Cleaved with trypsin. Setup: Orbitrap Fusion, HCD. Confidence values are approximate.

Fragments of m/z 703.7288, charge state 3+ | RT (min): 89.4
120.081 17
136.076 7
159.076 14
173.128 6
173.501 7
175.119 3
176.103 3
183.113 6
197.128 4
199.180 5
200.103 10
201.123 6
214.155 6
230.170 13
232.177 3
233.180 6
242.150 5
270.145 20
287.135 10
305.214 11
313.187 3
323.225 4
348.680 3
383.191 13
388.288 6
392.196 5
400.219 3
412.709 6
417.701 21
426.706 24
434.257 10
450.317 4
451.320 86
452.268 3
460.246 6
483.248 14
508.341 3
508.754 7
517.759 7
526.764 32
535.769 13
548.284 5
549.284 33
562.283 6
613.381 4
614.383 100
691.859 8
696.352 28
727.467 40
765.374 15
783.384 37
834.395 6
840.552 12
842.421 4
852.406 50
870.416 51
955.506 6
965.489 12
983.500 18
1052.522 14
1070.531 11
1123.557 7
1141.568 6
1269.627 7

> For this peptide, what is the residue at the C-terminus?
K, that is, lysine.

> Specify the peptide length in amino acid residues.
It has 13 residues.

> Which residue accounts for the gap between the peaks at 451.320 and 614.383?
The observed gap, 163.063, agrees with the residue mass of tyrosine (Y), 163.063.

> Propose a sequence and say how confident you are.
[TMTpro]-EDFSSLSAQLLYK[TMTpro], firm, 99%

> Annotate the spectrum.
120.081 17 Imm-F
136.076 7 Imm-Y
159.076 14 internal SA
173.128 6 internal SL-CO
173.501 7 ?
175.119 3 ?
176.103 3 ?
183.113 6 internal SL-H2O
197.128 4 ?
199.180 5 ?
200.103 10 internal AQ
201.123 6 internal SL
214.155 6 internal QL-CO
230.170 13 ?
232.177 3 ?
233.180 6 ?
242.150 5 internal QL
270.145 20 ?
287.135 10 internal SAQ
305.214 11 cleaved tag
313.187 3 internal AQL
323.225 4 ?
348.680 3 ?
383.191 13 ?
388.288 6 ?
392.196 5 ?
400.219 3 internal LSAQ
412.709 6 ?
417.701 21 ?
426.706 24 ?
434.257 10 b1
450.317 4 ?
451.320 86 y1
452.268 3 ?
460.246 6 ?
483.248 14 ?
508.341 3 ?
508.754 7 ?
517.759 7 ?
526.764 32 ?
535.769 13 ?
548.284 5 ?
549.284 33 b2
562.283 6 ?
613.381 4 ?
614.383 100 y2
691.859 8 ?
696.352 28 b3
727.467 40 y3
765.374 15 b4-H2O
783.384 37 b4
834.395 6 ?
840.552 12 y4
842.421 4 a5
852.406 50 b5-H2O
870.416 51 b5
955.506 6 a6
965.489 12 b6-H2O
983.500 18 b6
1052.522 14 b7-H2O
1070.531 11 b7
1123.557 7 b8-H2O
1141.568 6 b8
1269.627 7 b9

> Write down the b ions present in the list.
b1, b2, b3, b4, b5, b6, b7, b8 and b9.

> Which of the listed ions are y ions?
y1, y2, y3 and y4.